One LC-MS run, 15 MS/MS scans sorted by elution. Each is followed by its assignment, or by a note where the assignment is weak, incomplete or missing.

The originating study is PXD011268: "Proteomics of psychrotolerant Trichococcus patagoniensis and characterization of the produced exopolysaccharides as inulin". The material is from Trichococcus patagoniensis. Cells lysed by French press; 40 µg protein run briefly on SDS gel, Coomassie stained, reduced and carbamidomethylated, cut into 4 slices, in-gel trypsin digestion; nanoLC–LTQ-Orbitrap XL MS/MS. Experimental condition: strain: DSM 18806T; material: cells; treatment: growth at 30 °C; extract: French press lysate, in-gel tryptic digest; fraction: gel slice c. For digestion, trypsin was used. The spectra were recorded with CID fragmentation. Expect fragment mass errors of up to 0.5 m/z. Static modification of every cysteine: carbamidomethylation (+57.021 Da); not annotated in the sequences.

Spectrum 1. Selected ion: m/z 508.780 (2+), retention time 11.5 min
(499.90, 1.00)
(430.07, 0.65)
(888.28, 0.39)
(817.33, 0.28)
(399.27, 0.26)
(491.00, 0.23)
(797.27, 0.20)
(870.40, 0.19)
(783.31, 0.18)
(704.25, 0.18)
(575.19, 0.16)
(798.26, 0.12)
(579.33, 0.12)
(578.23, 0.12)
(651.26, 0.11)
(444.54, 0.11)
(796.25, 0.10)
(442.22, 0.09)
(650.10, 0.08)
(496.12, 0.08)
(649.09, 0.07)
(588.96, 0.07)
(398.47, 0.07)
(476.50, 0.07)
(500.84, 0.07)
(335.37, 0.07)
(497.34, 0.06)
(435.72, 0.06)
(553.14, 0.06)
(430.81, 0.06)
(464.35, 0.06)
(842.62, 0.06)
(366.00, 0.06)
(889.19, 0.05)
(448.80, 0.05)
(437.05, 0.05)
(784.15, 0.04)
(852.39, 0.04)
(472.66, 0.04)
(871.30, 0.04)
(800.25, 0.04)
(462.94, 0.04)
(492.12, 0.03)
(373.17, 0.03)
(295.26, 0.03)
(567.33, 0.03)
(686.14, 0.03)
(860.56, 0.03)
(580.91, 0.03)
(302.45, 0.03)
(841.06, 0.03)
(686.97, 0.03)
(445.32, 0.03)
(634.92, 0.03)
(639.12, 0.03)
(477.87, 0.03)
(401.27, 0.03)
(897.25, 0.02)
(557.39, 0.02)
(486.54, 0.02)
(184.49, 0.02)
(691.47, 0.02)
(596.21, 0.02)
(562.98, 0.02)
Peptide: KAIEFGHSK, secure
Fragment annotation: y5 (575.19), y6 (704.25), y7 (817.33), y8 (888.28), y8++ (444.54), b4 (442.22), b7 (783.31), b8 (870.40), b8-H2O (852.39), prec-H2O++ (499.90), b7 M+1 (784.15), y8 M+1 (889.19)

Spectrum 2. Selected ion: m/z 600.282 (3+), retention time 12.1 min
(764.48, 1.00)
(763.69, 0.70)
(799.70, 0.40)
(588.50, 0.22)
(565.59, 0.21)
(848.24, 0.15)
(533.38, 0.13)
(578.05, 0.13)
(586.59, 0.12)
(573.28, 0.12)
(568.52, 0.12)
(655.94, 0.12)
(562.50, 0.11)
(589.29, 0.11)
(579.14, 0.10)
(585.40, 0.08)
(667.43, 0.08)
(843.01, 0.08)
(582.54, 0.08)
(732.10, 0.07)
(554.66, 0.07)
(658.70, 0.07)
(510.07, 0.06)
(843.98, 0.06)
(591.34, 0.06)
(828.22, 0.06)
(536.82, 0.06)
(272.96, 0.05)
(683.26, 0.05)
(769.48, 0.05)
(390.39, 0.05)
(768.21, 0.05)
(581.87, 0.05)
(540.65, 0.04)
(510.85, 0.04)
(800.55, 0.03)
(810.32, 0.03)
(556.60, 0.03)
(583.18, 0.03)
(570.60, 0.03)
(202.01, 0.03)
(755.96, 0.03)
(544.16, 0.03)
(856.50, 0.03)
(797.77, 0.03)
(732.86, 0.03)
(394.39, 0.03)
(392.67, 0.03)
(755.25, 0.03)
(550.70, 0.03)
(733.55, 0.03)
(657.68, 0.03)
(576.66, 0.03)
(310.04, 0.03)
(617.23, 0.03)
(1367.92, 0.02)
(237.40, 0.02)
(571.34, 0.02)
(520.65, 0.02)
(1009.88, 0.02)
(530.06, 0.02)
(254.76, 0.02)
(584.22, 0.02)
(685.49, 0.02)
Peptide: none found

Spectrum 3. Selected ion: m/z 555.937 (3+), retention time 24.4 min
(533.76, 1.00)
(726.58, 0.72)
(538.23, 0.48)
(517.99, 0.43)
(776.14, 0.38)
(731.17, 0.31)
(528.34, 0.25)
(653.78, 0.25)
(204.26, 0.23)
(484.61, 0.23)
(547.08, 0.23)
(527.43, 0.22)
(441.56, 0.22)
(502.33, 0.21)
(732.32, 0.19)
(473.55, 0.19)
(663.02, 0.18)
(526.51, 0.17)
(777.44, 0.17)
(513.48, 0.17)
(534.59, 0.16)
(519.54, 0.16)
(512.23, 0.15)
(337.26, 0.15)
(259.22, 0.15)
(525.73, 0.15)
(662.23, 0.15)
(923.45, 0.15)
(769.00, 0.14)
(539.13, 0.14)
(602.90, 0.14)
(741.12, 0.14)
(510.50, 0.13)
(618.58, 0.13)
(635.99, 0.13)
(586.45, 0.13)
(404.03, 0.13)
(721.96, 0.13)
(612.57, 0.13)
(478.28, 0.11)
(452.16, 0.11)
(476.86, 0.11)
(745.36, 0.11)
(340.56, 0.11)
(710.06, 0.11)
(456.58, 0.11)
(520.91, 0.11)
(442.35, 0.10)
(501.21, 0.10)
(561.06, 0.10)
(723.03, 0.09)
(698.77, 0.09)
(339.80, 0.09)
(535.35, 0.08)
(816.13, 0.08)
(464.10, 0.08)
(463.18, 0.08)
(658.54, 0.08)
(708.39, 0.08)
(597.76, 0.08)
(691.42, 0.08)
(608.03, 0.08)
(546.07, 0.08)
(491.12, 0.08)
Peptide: unknown

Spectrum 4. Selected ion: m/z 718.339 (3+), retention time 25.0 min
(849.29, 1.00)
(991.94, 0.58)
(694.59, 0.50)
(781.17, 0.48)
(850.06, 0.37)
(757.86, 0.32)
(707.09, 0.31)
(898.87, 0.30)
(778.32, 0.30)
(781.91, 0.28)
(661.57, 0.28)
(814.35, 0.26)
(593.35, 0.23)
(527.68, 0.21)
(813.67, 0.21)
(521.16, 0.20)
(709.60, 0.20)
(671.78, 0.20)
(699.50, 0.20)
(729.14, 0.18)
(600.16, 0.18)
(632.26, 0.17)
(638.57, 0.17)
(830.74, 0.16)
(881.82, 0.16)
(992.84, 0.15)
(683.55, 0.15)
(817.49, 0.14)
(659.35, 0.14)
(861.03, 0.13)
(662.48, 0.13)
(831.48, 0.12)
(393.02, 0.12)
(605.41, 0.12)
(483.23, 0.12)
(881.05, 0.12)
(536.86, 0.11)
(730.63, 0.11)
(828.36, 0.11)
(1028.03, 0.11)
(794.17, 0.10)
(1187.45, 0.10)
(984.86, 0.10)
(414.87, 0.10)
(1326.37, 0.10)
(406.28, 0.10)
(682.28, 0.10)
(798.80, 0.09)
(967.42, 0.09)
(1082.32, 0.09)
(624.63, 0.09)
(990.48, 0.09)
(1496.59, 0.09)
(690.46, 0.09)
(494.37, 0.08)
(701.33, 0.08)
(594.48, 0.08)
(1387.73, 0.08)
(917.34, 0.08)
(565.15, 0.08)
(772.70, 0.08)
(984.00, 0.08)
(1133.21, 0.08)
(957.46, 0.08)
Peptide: VADAVAAVNM(ox)ADFM(ox)DKEPAR, probable
Fragment annotation: y5 (600.16), y11++ (671.78), y12++ (729.14), y13++ (778.32), y14++ (814.35), y15++ (849.29), y16++ (898.87), y18++ (991.94)

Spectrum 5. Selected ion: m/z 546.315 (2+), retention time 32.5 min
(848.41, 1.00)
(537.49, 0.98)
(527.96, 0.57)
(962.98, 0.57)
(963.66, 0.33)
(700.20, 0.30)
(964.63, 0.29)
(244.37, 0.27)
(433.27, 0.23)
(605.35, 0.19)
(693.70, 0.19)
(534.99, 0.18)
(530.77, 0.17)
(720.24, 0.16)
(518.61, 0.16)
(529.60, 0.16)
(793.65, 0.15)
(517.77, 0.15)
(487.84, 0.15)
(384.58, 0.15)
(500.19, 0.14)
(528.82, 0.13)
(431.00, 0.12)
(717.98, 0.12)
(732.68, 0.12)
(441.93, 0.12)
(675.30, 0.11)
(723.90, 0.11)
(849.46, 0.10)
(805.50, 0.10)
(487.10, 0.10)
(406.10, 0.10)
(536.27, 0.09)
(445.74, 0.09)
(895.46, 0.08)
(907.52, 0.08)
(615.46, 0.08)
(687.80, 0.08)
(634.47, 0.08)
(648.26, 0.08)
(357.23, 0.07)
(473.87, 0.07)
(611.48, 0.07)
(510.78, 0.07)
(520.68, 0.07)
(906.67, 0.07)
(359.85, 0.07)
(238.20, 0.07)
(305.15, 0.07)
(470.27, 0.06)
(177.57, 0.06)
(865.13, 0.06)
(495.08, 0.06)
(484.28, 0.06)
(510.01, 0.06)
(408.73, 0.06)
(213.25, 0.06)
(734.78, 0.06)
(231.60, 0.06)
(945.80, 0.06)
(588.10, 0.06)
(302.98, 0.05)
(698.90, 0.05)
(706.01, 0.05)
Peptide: KGMGLTFLPK, favoured
Fragment annotation: y5 (605.35), y8 (906.67), y9 (963.66), b8 (848.41), b5-NH3 (470.27), y2 or b5++ (244.37), prec-H2O++ (537.49), b8 M+1 (849.46)

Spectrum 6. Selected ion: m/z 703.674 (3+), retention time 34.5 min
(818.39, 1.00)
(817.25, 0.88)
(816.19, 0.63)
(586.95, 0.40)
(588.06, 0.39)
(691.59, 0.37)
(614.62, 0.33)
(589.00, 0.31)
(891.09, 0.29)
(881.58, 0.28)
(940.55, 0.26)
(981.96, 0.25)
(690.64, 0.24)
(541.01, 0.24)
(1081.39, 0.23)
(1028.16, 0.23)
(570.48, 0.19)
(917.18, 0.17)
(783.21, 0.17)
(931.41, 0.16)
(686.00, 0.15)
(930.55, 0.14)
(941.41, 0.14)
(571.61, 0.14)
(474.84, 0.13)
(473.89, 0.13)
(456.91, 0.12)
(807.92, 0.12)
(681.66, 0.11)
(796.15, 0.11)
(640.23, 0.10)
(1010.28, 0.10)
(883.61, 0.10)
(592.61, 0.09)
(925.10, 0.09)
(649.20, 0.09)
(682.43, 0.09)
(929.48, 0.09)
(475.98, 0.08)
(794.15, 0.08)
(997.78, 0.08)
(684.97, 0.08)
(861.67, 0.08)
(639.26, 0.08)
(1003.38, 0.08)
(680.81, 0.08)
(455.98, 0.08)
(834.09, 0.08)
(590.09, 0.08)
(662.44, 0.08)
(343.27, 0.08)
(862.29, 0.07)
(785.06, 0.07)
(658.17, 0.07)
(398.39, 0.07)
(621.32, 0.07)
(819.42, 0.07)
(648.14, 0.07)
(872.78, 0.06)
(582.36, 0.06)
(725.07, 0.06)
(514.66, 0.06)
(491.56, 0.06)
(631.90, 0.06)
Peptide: HTIIM(ox)LAEGVM(ox)SGNEFAEK, secure
Fragment annotation: y7 (794.15), y9 (1028.16), y9++ (514.66), y11++ (592.61), b6 (725.07), b7 (796.15), b9++ (491.56), b10 (1081.39), b10++ (541.01), b11++ (614.62), b12++ (658.17), b17++ (917.18), b18++ (981.96), y12-H2O++ (648.14), b16-H2O++ (872.78)

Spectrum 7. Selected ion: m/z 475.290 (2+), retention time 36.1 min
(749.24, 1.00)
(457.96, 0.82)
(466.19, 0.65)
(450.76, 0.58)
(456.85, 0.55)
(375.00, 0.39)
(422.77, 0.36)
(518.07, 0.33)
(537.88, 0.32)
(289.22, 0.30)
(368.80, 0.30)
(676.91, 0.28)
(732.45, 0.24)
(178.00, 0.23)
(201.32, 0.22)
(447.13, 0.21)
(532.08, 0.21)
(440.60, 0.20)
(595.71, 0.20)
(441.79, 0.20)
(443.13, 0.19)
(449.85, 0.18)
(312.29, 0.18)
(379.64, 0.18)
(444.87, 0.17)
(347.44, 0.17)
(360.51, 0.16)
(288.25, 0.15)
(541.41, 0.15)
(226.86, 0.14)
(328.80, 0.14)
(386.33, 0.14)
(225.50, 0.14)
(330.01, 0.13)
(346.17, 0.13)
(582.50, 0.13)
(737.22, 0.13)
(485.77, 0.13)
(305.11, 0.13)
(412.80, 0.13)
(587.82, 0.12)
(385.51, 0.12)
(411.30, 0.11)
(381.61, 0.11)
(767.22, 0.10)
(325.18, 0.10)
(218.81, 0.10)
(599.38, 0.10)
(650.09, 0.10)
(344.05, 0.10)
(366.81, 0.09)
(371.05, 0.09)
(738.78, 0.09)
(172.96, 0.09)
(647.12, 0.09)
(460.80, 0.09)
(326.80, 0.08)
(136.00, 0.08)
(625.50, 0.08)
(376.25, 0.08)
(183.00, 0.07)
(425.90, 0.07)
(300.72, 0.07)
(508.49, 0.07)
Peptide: unknown

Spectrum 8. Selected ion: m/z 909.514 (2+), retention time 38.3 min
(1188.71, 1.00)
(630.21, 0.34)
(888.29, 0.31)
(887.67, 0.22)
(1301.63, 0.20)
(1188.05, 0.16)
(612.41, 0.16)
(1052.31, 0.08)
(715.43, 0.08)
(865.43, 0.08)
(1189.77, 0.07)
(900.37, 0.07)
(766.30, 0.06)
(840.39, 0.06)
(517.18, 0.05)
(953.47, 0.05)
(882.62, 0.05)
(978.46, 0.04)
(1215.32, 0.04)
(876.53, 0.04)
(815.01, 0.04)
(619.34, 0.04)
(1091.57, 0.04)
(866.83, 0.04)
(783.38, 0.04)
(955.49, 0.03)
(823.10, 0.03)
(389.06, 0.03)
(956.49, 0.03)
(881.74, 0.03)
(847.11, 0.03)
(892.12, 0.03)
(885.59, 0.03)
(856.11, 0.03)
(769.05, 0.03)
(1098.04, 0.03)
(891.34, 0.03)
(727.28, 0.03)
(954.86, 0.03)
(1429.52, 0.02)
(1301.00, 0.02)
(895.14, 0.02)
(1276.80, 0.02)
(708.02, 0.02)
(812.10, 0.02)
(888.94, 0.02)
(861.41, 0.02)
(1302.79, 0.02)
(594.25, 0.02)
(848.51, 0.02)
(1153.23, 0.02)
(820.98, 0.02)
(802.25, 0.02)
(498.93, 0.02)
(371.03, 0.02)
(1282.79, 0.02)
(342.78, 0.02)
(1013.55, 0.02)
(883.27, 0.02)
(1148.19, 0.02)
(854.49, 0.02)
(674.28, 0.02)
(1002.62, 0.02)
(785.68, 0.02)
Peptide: ATSEKLPIIVFTASGGAR, secure
Fragment annotation: y7 (619.34), y8 (766.30), y9 (865.43), y10 (978.46), y11 (1091.57), y12 (1188.71), y13 (1301.63), y14++ (715.43), b4 (389.06), b5 (517.18), b6 (630.21), b7 (727.28), b8 (840.39), b9 (953.47), b6-H2O (612.41), y12 M+1 (1189.77), y13 M+1 (1302.79)

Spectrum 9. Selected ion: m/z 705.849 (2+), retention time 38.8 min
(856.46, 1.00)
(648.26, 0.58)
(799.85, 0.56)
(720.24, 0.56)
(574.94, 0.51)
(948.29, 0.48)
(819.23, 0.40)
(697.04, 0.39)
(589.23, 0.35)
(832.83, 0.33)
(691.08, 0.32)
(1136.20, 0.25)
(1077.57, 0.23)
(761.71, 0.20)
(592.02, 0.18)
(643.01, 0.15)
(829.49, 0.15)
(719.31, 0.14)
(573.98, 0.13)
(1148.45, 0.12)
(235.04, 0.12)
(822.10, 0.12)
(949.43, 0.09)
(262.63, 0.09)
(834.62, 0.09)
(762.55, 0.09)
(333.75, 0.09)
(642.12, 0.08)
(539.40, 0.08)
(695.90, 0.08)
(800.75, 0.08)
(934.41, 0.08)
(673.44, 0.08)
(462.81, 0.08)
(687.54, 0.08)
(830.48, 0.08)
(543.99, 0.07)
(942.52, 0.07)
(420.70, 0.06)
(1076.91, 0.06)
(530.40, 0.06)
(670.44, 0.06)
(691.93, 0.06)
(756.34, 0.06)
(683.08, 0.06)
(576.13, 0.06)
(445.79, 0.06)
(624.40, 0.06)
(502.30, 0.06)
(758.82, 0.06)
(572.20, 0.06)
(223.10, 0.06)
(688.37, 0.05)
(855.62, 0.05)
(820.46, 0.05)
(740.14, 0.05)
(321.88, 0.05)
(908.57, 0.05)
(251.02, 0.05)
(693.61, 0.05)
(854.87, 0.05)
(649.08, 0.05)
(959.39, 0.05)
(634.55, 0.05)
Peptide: unidentified

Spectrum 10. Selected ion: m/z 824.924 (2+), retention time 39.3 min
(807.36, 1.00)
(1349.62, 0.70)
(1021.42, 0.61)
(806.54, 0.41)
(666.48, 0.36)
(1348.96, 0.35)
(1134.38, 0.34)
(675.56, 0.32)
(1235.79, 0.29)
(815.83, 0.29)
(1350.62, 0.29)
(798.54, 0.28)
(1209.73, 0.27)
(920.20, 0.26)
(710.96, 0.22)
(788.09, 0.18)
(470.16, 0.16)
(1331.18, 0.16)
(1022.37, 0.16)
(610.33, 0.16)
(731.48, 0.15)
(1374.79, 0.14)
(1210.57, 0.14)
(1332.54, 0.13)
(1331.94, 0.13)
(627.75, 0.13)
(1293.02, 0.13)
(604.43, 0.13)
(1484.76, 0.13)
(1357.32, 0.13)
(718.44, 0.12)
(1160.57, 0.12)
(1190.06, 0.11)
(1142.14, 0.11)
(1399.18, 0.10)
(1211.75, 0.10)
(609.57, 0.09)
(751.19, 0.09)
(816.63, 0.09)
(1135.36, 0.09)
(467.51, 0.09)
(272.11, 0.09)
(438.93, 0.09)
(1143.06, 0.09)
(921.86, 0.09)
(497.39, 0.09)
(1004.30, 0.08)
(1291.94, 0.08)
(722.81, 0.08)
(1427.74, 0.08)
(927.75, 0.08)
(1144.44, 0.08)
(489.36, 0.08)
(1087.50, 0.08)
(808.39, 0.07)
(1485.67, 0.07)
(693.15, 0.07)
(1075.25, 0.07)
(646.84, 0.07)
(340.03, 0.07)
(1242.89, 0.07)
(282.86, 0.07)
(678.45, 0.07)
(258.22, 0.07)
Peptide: no confident match

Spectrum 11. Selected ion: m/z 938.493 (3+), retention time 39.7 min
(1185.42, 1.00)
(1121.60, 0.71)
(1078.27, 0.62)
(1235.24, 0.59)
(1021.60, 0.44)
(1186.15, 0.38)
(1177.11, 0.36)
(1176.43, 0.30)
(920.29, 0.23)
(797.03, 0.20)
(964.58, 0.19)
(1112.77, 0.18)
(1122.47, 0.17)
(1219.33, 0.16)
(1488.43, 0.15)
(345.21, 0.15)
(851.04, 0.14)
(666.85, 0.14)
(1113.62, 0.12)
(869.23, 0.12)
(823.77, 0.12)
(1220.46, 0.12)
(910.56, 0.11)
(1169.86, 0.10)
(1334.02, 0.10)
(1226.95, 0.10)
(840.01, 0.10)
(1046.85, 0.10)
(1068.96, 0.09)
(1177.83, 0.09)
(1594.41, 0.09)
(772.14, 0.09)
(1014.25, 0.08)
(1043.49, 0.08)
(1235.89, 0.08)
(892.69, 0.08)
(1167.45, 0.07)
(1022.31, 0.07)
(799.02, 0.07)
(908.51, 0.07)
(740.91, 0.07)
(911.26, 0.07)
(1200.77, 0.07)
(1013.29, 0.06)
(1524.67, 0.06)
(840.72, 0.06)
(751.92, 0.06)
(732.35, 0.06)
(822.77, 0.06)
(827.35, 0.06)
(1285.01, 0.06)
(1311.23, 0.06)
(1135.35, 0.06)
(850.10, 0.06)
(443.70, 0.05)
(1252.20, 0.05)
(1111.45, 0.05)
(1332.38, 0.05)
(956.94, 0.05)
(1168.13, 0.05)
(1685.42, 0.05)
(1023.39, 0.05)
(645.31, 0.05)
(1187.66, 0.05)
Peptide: MNVVQSLNQNALLVNDAGKECIVVGK, probable
Fragment annotation: y12++ (645.31), y18++ (964.58), y19++ (1021.60), y20++ (1078.27), y21++ (1121.60), y22++ (1185.42), y23++ (1235.24), y23+++ (823.77), y24++ (1285.01), b3 (345.21), b14 (1524.67), b25++ (1334.02), y10-NH3 (1043.49), y15-H2O++ (799.02), y21-H2O++ (1112.77), b10-NH3 (1111.45), y22-H2O++ or y22-NH3++ (1177.11)

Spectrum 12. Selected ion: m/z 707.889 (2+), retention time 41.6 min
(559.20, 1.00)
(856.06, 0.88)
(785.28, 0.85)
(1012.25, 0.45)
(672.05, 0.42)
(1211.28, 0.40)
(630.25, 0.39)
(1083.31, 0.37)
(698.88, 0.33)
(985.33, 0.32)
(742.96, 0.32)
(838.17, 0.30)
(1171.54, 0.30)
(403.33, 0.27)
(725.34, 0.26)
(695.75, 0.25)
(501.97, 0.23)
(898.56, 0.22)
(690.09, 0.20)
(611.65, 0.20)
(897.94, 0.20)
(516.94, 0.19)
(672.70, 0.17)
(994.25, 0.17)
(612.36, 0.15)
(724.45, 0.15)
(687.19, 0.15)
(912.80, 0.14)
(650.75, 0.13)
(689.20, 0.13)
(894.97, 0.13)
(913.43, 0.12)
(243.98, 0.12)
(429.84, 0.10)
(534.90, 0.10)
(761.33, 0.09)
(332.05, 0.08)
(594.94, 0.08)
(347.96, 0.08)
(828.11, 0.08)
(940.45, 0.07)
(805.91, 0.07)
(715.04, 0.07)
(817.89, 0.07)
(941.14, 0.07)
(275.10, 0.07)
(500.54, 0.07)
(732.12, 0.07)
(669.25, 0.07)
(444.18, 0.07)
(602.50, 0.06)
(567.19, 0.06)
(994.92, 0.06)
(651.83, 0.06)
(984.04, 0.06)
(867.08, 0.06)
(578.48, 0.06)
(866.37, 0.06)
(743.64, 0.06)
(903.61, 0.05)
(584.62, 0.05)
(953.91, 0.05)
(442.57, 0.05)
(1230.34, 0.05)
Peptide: GWGESIIIGVAGAGK, secure
Fragment annotation: y3 (275.10), y4 (332.05), y6 (501.97), y7 (559.20), y8 (672.05), y9 (785.28), y10 (898.56), y11 (985.33), y13 (1171.54), b2 (243.98), b4 (429.84), b5 (516.94), b6 (630.25), b7 (742.96), b8 (856.06), b9 (913.43), b10 (1012.25), b11 (1083.31), b13 (1211.28), b8-H2O (838.17), b10-H2O (994.25), a7 (715.04), a8 (828.11), prec-H2O++ (698.88)

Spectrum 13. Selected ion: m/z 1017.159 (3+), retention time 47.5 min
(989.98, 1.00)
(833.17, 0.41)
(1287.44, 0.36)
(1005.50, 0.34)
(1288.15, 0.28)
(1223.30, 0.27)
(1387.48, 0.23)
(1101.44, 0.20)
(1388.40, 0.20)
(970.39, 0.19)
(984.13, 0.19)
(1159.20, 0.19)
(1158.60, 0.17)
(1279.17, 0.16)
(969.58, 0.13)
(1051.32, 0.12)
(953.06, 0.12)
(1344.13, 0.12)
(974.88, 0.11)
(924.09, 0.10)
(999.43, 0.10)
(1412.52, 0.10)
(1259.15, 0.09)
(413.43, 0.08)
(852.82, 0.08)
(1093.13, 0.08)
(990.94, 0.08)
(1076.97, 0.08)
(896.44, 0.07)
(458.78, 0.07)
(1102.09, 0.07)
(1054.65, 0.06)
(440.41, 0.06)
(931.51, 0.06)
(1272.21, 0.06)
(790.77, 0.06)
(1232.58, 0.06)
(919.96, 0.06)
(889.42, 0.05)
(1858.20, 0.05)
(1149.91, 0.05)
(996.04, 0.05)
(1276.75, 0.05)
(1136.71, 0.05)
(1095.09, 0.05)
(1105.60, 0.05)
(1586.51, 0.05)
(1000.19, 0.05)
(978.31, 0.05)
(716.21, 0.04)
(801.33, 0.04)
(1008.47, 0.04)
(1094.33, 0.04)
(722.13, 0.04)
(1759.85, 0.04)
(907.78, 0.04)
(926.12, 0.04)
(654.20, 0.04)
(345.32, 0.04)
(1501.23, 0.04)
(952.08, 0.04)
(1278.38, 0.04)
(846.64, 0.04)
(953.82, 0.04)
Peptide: QM(ox)SIEENTYCIPLFIAEDRYASIGGR, probable
Fragment annotation: y8++ (440.41), y15++ (833.17), y16++ (889.42), y17++ (969.58), y18++ (1051.32), y19++ (1101.44), y20++ (1158.60), y21++ (1223.30), y22++ (1287.44), y23++ (1344.13), y24++ (1387.48), y25+++ (974.88), y10-H2O (1105.60), y16-H2O (1759.85), y22-H2O+++ (852.82), b6-H2O (716.21), b8-H2O (931.51), b18-H2O++ (1076.97)

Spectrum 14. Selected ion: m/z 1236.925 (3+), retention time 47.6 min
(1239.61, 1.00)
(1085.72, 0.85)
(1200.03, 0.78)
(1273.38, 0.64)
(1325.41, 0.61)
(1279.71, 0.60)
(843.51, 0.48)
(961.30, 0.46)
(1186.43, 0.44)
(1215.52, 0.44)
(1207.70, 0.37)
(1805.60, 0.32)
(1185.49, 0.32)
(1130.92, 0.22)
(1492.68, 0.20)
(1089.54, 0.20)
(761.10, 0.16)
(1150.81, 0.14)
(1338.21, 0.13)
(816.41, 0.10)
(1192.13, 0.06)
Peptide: none found

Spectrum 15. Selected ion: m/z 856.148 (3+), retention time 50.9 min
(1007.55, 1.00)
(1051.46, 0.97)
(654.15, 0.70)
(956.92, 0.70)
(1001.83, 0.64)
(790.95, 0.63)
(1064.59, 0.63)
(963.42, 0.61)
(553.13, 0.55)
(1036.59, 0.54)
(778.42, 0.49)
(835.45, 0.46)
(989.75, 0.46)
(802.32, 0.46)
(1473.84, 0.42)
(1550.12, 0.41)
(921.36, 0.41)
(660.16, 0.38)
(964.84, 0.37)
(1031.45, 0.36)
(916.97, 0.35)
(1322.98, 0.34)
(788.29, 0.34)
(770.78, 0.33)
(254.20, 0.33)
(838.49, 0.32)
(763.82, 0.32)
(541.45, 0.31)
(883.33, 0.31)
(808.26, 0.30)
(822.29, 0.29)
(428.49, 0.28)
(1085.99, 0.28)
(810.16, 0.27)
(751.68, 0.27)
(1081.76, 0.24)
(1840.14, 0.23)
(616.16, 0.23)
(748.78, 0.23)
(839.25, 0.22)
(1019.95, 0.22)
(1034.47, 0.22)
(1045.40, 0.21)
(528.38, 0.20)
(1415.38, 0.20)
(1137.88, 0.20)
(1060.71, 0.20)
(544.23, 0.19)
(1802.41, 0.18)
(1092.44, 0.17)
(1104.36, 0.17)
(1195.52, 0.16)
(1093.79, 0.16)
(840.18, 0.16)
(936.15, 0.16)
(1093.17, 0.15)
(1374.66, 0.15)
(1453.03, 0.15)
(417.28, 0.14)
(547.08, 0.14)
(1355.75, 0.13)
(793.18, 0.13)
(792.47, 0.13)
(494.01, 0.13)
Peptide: VAIVGITPIVTPGVGVTDLSMEELR, probable
Fragment annotation: y3 (417.28), y9 (1093.17), y9++ (547.08), y14++ (751.68), y15++ (802.32), y18++ (956.92), y19++ (1007.55), y21++ (1092.44), b6 (553.13), b7 (654.15), b10 (963.42), b11 (1064.59), b15 (1374.66), b16 (1473.84), b17++ (788.29), b21-H2O++ (1001.83)